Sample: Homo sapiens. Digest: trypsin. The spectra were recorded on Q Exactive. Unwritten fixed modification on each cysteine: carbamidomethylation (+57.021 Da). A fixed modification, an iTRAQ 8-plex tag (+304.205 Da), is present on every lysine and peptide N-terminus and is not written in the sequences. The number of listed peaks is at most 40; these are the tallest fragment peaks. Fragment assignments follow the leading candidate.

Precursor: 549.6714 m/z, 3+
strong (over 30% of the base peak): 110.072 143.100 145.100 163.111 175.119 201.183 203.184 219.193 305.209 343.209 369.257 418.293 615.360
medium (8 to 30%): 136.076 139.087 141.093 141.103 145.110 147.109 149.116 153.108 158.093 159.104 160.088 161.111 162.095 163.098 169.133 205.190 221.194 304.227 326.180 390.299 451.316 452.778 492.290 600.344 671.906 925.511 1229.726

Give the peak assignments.
y1 +R at 175.119 | y3 +PA at 343.209 | y5++ +KE at 452.778 | y8 +PLD at 1229.726 | y8++ at 615.360 | b1 +L at 418.293 | y1-NH3 at 158.093 | y3-NH3 at 326.180 | a1 at 390.299

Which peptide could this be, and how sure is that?
LPLDKEPAR
Reliability: 99%

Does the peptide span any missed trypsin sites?
The chain stayed uncut after K5, which makes 1.

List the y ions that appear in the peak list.
y1, y3, y5 and y8.

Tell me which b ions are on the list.
b1.